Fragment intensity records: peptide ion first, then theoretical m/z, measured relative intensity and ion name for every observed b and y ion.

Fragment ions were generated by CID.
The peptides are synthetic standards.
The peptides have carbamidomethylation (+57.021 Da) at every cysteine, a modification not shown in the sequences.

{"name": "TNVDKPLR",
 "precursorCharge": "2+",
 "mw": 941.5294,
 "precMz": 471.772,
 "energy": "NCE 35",
 "peakList": [[175.119,120,"y1"],[216.098,830,"b2"],[257.179,50,"y4^2"],[288.203,30,"y2"],[314.692,30,"y5^2"],[315.166,180,"b3"],[328.174,20,"b6^2"],[364.227,450,"y6^2"],[384.716,20,"b7^2"],[385.256,950,"y3"],[421.248,410,"y7^2"],[430.193,370,"b4"],[513.351,870,"y4"],[558.288,20,"b5"],[628.378,1000,"y5"],[727.446,620,"y6"],[768.425,60,"b7"],[841.489,10,"y7"]]}

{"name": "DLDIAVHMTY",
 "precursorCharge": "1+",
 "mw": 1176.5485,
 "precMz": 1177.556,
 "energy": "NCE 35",
 "peakList": [[457.229,20,"b4"],[528.266,90,"b5"],[551.228,360,"y4"],[627.335,140,"b6"],[650.297,130,"y5"],[721.334,110,"y6"],[764.394,650,"b7"],[834.418,150,"y7"],[895.434,1000,"b8"],[949.445,50,"y8"],[996.482,860,"b9"],[1062.529,110,"y9"]]}

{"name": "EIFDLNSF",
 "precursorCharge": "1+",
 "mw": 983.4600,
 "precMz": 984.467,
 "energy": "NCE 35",
 "peakList": [[367.161,30,"y3"],[390.202,30,"b3"],[480.245,40,"y4"],[505.229,240,"b4"],[595.272,90,"y5"],[618.313,700,"b5"],[732.356,430,"b6"],[742.341,290,"y6"],[819.388,1000,"b7"]]}

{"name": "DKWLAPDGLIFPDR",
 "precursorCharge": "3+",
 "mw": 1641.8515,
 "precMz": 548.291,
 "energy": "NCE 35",
 "peakList": [[175.119,10,"y1"],[267.637,110,"y4^2"],[324.179,140,"y5^2"],[387.199,360,"y3"],[442.219,20,"b8^2"],[498.761,290,"b9^2"],[515.272,220,"y9^2"],[534.267,1000,"y4"],[543.293,30,"b4"],[555.303,150,"b10^2"],[614.330,270,"b5"],[628.837,200,"b11^2"],[647.351,350,"y5"],[700.372,20,"y12^2"],[817.457,10,"y7"],[826.409,20,"b7"],[883.431,30,"b8"],[996.515,230,"b9"],[1109.599,60,"b10"]]}

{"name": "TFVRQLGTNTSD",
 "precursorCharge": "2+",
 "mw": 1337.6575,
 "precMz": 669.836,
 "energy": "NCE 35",
 "peakList": [[221.077,83,"y2"],[249.123,50,"b2"],[322.124,50,"y3"],[348.192,17,"b3"],[436.167,117,"y4"],[504.293,83,"b4"],[509.277,17,"b9^2"],[537.215,150,"y5"],[545.778,100,"y10^2"],[559.801,500,"b10^2"],[594.237,1000,"y6"],[603.317,367,"b11^2"],[632.352,117,"b5"],[707.321,83,"y7"],[745.436,700,"b6"],[802.457,167,"b7"],[835.379,67,"y8"],[903.505,267,"b8"],[991.480,117,"y9"],[1017.548,167,"b9"],[1090.549,100,"y10"],[1118.595,100,"b10"]]}

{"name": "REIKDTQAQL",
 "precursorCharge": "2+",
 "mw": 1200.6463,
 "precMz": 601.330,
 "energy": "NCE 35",
 "peakList": [[260.160,90,"y2"],[286.151,100,"b2"],[321.682,10,"b5^2"],[331.198,60,"y3"],[372.206,30,"b6^2"],[399.235,350,"b3"],[436.235,70,"b7^2"],[459.256,20,"y4"],[471.754,140,"b8^2"],[527.330,1000,"b4"],[535.783,700,"b9^2"],[560.304,100,"y5"],[642.357,420,"b5"],[675.331,10,"y6"],[743.405,80,"b6"],[803.426,60,"y7"],[871.463,310,"b7"],[916.510,40,"y8"],[942.500,460,"b8"],[1045.552,10,"y9"]]}

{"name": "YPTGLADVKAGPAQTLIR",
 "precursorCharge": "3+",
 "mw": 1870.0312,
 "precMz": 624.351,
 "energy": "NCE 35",
 "peakList": [[261.123,70,"b2"],[288.203,10,"y2"],[362.171,40,"b3"],[399.745,80,"y7^2"],[401.287,20,"y3"],[419.193,20,"b4"],[428.256,20,"y8^2"],[463.775,40,"y9^2"],[473.256,10,"b9^2"],[502.335,70,"y4"],[508.774,20,"b10^2"],[527.822,80,"y10^2"],[532.277,630,"b5"],[537.285,100,"b11^2"],[577.356,570,"y11^2"],[585.811,10,"b12^2"],[603.314,110,"b6"],[630.393,50,"y5"],[634.870,140,"y12^2"],[670.388,320,"y13^2"],[685.359,20,"b14^2"],[701.430,70,"y6"],[718.341,250,"b7"],[726.930,190,"y14^2"],[735.883,40,"b15^2"],[755.441,590,"y15^2"],[792.425,20,"b16^2"],[798.483,160,"y7"],[805.965,1000,"y16^2"],[817.409,70,"b8"],[848.967,30,"b17^2"],[854.491,230,"y17^2"],[855.505,210,"y8"],[926.542,200,"y9"],[945.504,30,"b9"],[1016.541,10,"b10"],[1054.637,30,"y10"],[1073.563,20,"b11"]]}

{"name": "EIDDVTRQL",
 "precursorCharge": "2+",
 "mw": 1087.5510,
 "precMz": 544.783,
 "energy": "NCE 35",
 "peakList": [[243.134,130,"b2"],[259.158,10,"y4^2"],[260.160,230,"y2"],[358.161,90,"b3"],[415.206,100,"b7^2"],[416.262,220,"y3"],[423.719,90,"y7^2"],[473.188,50,"b4"],[479.235,1000,"b8^2"],[480.261,240,"y8^2"],[517.309,840,"y4"],[572.256,60,"b5"],[616.378,100,"y5"],[673.304,50,"b6"],[731.405,100,"y6"],[829.405,240,"b7"],[846.432,210,"y7"],[957.464,220,"b8"],[959.516,10,"y8"]]}

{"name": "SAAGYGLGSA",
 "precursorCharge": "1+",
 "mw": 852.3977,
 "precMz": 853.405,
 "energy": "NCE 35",
 "peakList": [[347.193,27,"y4"],[404.214,173,"y5"],[450.198,267,"b5"],[507.220,253,"b6"],[567.277,307,"y6"],[620.304,373,"b7"],[624.299,693,"y7"],[677.325,560,"b8"],[695.336,1000,"y8"],[764.357,267,"b9"],[766.373,27,"y9"]]}

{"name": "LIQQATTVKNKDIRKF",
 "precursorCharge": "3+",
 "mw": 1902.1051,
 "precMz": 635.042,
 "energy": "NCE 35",
 "peakList": [[227.175,40,"b2"],[355.234,20,"b3"],[460.769,20,"y7^2"],[483.293,10,"b4"],[524.817,30,"y8^2"],[549.319,20,"b10^2"],[554.330,990,"b5"],[563.366,120,"y4"],[574.351,20,"y9^2"],[613.367,40,"b11^2"],[670.880,90,"b12^2"],[675.399,150,"y11^2"],[678.393,50,"y5"],[710.917,210,"y12^2"],[756.425,50,"b7"],[774.946,390,"y13^2"],[805.473,20,"b14^2"],[806.488,20,"y6"],[838.976,1000,"y14^2"],[869.520,10,"b15^2"],[895.518,60,"y15^2"],[920.531,10,"y7"]]}